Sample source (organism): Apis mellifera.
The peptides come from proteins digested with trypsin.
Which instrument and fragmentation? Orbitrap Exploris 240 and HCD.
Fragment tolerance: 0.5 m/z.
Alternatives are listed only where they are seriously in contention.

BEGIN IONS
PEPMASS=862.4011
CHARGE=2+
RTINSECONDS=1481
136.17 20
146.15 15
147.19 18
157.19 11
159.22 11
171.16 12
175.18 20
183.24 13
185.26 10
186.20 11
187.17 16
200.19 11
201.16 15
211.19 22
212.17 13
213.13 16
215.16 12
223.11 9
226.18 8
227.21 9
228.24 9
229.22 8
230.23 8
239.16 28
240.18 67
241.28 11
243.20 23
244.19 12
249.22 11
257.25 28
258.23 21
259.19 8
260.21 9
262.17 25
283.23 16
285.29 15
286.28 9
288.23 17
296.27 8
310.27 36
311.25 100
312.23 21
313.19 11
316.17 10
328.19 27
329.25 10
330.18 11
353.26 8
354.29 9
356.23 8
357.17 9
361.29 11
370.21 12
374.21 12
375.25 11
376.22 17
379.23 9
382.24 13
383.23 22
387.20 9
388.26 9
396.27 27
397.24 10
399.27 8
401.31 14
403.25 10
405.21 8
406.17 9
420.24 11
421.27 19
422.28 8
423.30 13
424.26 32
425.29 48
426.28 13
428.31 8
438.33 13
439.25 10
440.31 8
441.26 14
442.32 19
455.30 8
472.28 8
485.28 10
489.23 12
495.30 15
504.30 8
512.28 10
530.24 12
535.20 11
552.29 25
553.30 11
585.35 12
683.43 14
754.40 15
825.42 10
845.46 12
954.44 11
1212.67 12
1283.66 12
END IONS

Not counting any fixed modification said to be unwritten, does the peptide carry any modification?
The answer is no.

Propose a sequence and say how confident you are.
{"QQALAEEEAAMNQYK": 0.99}

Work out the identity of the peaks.
ion	m/z
y1	147.19
y2	310.27
y3	438.33
y4	552.29
y5	683.43
y6	754.40
y7	825.42
y8	954.44
y10	1212.67
y11	1283.66
b2	257.25
b3	328.19
b4	441.26
b5	512.28
y3-H2O	420.24
y3-NH3	421.27
b2-H2O	239.16
b2-NH3	240.18
b3-NH3	311.25
b4-H2O	423.30
b4-NH3	424.26
b5-NH3	495.30
Y immonium	136.17
y4 13C	553.30

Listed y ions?
y1, y2, y3, y4, y5, y6, y7, y8, y10 and y11.

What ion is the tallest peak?
The signal at m/z 311.25 is annotated b3-NH3: the first 3 residues (QQA), charge 1+ after loss of ammonia.

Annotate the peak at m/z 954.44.
Assignment for m/z 954.44: y8, i.e. the last 8 residues (EAAMNQYK), charge 1+.